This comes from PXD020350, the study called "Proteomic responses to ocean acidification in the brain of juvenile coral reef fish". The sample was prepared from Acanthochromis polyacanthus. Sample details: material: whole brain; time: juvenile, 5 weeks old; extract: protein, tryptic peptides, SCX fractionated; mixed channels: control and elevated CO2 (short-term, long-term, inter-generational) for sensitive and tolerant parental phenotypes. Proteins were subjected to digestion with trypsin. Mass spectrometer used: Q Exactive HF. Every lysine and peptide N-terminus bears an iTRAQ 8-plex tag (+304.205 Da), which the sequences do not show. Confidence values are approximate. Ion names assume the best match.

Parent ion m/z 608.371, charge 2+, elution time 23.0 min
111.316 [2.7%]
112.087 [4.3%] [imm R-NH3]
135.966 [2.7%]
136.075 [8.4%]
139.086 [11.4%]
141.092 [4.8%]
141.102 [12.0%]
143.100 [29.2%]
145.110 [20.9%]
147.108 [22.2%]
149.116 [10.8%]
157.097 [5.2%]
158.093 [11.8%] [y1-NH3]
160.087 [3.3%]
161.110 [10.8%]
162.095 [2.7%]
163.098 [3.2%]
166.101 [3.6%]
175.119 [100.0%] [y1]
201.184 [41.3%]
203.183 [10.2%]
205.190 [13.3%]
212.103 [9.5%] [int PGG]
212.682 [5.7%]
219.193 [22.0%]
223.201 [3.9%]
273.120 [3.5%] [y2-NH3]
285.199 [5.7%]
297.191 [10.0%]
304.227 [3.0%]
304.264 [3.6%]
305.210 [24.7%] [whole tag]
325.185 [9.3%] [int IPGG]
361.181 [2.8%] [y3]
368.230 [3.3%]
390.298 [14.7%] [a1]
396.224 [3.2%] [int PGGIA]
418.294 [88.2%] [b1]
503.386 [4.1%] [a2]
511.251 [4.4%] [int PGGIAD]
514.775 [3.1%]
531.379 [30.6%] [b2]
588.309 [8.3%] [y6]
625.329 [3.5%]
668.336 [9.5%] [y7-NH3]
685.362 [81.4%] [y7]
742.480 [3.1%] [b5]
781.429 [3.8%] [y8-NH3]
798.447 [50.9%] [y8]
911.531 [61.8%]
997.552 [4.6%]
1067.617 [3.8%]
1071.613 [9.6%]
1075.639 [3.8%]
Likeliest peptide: IIPGGIADR - 0.98
PTMs: only the fixed ones
Chemical formula: C47[13C]7H94N15[15N]O15
Calculated mass: 1214.7290 Da
Explained intensity: 56%
Bonds covered: 6 of 8
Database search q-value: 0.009
Protein: Protein lin-7 homolog (A0A3Q1FVU4)
Location: 122-130
Order not fixed by the main ion series: A7-D8